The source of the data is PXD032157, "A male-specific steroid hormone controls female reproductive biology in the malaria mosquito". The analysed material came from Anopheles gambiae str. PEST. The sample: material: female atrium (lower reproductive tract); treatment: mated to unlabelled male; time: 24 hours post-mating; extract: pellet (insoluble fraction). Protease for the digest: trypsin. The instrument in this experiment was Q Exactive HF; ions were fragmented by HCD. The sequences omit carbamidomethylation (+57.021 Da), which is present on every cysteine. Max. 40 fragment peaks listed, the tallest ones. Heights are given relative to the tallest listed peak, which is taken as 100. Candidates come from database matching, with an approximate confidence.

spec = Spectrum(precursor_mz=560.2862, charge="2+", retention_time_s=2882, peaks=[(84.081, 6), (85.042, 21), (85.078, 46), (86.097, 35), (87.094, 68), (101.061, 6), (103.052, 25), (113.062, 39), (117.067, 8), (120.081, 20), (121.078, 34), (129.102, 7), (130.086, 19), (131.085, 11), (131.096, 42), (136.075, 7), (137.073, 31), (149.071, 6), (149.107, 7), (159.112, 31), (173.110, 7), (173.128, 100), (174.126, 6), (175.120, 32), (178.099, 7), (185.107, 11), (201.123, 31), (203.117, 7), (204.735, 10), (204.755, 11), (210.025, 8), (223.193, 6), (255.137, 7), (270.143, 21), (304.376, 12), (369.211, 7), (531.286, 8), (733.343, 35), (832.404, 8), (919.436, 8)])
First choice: SLSVSDADVAR, 99%
Modifications: none
Chemical formula: C45H78N14O19
Error: +1.0 ppm
Matched intensity: 35%
Bond coverage: 5 of 10
Protein: AGAP006099-PA (1276772, Q7Q609)
Organism: Anopheles gambiae
Measured neutral mass: 1118.558 Da
Order not shown by the fragments: S1-L2, S5-D6, A7-A10
Labelled peaks: 86.097 is imm. L/I | 173.128 is a2 | 175.120 is y1 | 201.123 is b2 | 270.143 is b3-H2O | 369.211 is b4-H2O | 531.286 is y5 | 733.343 is y7 | 832.404 is y8 | 919.436 is y9